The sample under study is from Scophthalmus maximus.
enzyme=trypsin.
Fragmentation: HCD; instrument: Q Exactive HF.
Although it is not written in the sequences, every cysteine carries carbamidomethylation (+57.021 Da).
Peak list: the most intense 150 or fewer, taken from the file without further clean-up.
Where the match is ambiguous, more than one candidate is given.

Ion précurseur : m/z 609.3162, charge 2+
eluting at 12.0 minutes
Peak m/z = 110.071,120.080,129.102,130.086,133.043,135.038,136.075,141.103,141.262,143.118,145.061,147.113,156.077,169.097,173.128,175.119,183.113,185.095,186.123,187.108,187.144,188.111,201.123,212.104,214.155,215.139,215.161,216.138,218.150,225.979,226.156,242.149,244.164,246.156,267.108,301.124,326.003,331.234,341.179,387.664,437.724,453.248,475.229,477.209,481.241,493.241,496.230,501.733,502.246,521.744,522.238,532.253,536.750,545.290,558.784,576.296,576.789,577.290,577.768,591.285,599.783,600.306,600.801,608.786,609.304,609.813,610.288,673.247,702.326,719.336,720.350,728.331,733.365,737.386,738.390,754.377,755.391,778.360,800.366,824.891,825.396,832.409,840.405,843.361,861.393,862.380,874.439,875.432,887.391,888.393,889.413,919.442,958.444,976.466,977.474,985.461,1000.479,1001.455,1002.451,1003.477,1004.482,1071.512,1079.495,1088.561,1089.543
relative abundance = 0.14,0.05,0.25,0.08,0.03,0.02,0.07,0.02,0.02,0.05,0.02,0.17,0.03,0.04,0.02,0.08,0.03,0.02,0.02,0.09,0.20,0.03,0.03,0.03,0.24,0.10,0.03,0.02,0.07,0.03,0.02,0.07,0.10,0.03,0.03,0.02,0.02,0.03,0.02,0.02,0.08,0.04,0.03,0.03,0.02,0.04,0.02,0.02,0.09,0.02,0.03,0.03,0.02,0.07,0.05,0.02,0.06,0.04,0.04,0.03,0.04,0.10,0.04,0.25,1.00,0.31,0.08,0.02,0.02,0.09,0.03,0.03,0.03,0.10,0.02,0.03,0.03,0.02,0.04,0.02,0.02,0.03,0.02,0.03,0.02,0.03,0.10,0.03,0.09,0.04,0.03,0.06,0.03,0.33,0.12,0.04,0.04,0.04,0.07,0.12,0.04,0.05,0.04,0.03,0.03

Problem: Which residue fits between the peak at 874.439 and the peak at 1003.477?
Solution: The gap comes to 129.038. The residue that fits is glutamate (E), residue mass 129.043.

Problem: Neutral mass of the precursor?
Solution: 1216.618 Da, the result of (m/z minus 1.00728) times 2.

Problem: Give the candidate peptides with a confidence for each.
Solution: TLEHYQDLAK
Confidence: very likely

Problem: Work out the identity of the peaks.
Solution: 147.113: y1, 218.150: y2, 331.234: y3, 737.386: y6, 874.439: y7, 437.724: y7^2, 1003.477: y8, 502.246: y8^2, 558.784: y9^2, 215.139: b2, 481.241: b4, 887.391: b7, 1000.479: b8, 1071.512: b9, 129.102: y1-H2O, 130.086: y1-NH3, 201.123: y2-NH3, 720.350: y6-NH3, 493.241: y8-H2O^2, 187.144: a2, 453.248: a4, 600.306: precursor-H2O^2, 110.071: Imm-H, 136.075: Imm-Y, 738.390: y6 iso1, 888.393: b7 iso1, 1004.482: y8 iso1

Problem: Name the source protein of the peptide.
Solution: Hexose-6-phosphate dehydrogenase (glucose 1-dehydrogenase) (h6pd, A0A2U9BF73), residues 118 to 127; it is shared, with other genes numbering 1.